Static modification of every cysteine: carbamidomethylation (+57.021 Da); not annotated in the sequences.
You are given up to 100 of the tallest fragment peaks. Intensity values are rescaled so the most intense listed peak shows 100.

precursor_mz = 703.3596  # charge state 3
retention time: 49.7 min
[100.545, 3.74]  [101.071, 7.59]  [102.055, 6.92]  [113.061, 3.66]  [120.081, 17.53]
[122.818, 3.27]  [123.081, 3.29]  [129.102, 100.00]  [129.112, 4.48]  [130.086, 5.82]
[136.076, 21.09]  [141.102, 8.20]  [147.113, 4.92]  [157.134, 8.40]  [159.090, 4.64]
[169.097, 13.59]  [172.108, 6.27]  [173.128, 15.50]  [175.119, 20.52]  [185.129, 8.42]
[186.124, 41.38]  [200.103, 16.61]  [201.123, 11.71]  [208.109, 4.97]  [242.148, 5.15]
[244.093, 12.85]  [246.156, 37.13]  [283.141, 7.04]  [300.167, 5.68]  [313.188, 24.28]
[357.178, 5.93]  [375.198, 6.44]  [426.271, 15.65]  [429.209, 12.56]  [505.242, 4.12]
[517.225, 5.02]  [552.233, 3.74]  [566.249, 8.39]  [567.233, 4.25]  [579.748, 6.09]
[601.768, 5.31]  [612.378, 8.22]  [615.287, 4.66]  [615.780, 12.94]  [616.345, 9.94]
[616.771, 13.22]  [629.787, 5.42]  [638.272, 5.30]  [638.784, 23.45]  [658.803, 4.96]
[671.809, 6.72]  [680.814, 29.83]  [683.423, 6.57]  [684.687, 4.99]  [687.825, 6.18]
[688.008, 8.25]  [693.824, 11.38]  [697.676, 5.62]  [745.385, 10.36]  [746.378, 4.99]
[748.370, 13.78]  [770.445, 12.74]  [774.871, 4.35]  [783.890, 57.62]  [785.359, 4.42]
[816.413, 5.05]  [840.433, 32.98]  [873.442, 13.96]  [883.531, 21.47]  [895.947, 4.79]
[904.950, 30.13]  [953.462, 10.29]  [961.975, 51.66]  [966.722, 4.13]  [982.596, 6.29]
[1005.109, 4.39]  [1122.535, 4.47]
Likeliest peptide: GKNEIASEISALQEQLEAR plus a sodium ion in place of a proton (+21.982 Da), site not determined - 0.90
Protein match: Leucine-rich repeat-containing protein DDB_G0290503 isoform X1 (LOC106569441, A0ABM3CUI0)
Organism: Salmo salar
Observed mass: 2107.057 Da
Ions assigned: 101.071 is imm. Q, 102.055 is imm. E, 129.112 is imm. R, 157.134 is IA-CO internal, 169.097 is b2-NH3, 173.128 is IS-CO internal, 175.119 is y1, 185.129 is IA internal, 186.124 is b2, 201.123 is IS internal, 242.148 is LQ internal, 244.093 is NE internal, 246.156 is y2, 283.141 is b3-NH3, 300.167 is b3, 313.188 is ALQ internal, 357.178 is NEI internal, 375.198 is y3, 429.209 is b4, 616.345 is y5, 697.676 is precursor-NH3^3+, 745.385 is y6, 748.370 is y13^2+, 783.890 is y14^2+, 840.433 is y15^2+, 873.442 is y7, 895.947 is y16-H2O^2+, 904.950 is y16^2+, 953.462 is y17-NH3^2+, 961.975 is y17^2+, 1122.535 is b11

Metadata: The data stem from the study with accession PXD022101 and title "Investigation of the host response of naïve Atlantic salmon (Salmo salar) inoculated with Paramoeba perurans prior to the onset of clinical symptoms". The sample material stems from Salmo salar. The sample: material: blood serum. Digested with trypsin. Run on Q Exactive, fragmented with HCD.